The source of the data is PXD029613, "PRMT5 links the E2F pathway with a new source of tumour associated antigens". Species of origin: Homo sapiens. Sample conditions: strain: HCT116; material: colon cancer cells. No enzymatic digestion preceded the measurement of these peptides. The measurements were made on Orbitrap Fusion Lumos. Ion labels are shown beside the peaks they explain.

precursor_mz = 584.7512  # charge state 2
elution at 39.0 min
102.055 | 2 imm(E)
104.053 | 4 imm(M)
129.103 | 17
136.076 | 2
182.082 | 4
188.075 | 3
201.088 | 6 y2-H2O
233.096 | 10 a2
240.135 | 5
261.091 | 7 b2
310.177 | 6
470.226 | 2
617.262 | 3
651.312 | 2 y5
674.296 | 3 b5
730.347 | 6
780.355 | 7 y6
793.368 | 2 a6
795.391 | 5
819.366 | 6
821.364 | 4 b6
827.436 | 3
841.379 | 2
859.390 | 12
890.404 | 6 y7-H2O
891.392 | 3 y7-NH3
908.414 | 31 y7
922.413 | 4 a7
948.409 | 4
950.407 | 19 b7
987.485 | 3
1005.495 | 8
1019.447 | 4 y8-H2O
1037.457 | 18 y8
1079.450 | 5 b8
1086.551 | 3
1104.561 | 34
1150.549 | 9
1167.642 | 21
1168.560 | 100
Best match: MEQERFEEA
Confidence in the match: 0.99
Modifications: none
Precursor mass error: +1.0 ppm
Bonds covered: 8 of 8
Species: Homo sapiens